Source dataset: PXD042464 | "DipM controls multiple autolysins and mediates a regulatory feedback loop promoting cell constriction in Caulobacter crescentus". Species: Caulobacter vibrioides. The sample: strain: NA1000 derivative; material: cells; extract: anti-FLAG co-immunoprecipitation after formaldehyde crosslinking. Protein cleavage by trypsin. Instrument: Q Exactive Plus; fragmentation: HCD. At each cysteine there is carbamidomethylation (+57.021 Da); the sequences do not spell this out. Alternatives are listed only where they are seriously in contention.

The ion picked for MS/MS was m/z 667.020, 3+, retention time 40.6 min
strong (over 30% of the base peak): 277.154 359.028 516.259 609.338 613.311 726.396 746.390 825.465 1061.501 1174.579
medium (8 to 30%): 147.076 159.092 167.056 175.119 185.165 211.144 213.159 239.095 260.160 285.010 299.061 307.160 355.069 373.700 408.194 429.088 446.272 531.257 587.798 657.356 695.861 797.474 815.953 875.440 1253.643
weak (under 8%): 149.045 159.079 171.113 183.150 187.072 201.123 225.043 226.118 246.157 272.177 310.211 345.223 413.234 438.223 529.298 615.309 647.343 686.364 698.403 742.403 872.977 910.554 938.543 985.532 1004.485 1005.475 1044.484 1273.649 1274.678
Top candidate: RIMDPLVIGEEHYTVAR, firm, 99%
Elemental formula: C88H143N25O26S
Calculated mass: 1998.0357 Da
Bonds covered: 14 of 16
Source protein: ATP synthase subunit beta (atpD, Q9A2V9)
Residues: 418-434
Observed mass: 1998.038 Da
Cleavage: one end was not made by the enzyme
Ions assigned:
175.119: y_1
246.157: y_2
345.223: y_3
446.272: y_4
609.338: y_5
746.390: y_6
373.700: y_6++
875.440: y_7
438.223: y_7++
1004.485: y_8
1061.501: y_9
531.257: y_9++
1174.579: y_10
587.798: y_10++
1273.649: y_11
742.403: y_13++
201.123: b_3++
516.259: b_4
613.311: b_5
307.160: b_5++
726.396: b_6
825.465: b_7
413.234: b_7++
938.543: b_8
1253.643: b_11
695.861: b_12++
1044.484: y_9-NH3
698.403: a_6
797.474: a_7
910.554: a_8
171.113: int. IG
183.150: int. PL-CO
185.165: int. LV-CO
187.072: int. GE
211.144: int. PL
213.159: int. LV
310.211: int. PLV